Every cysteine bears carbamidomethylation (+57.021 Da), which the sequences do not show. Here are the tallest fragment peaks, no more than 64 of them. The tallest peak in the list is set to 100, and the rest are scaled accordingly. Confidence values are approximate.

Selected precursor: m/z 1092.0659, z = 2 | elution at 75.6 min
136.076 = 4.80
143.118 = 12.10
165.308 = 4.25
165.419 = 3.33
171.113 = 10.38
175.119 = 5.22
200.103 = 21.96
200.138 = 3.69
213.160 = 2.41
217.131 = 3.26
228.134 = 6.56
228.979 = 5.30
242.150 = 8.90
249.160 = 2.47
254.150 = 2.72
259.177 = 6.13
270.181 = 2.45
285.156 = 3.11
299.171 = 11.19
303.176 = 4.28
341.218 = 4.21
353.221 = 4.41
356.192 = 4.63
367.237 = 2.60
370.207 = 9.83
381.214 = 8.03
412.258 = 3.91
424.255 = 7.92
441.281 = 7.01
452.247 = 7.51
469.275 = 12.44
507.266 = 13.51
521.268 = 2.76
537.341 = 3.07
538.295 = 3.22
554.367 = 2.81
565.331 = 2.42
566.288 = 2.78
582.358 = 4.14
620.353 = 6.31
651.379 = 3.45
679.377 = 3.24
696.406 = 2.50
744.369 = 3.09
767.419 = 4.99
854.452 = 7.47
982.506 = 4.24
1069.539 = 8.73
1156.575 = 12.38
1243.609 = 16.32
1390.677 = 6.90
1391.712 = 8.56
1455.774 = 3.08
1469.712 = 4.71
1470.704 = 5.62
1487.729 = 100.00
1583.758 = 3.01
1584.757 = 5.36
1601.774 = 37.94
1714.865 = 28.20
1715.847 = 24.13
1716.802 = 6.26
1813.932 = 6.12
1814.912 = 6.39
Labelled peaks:
ion	m/z
y13	1487.729
y14	1601.774
y15	1714.865
int. AQ	200.103
y11	1243.609
y4	507.266
b5	469.275
y10	1156.575
a2	143.118
int. AQV	299.171
b2	171.113
b4	370.207
b3	242.150
y9	1069.539
int. VLNP	424.255
b5-NH3	452.247
y7	854.452
a5	441.281
y12	1390.677
int. QV	228.134
y5	620.353
y16	1813.932
y13-NH3	1470.704
y14-NH3	1584.757
y1	175.119
y6	767.419
y13-H2O	1469.712
y2	303.176
y8	982.506
int. QVL	341.218
b6	582.358
int. IAQV	412.258
int. QV-CO	200.138
b7-NH3	679.377
y13^2	744.369
y14-H2O	1583.758
a6	554.367
b7	696.406
b6-NH3	565.331
int. VL	213.160
Top hit: GIAQVLNPFSSSQSFLGFQR (high)
Monoisotopic mass: 2182.1171 Da
Cleavages seen: 17 of 19
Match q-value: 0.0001
Observed mass: 2182.117 Da
Stretches of unproven order: G1-I2, G17-F18

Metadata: Sample conditions: organism: Metallosphaera javensis; material: whole cells; treatment: none (host monoculture). The sample was digested using trypsin. For these measurements the instrument was Orbitrap Exploris 480 and fragmentation was done by HCD.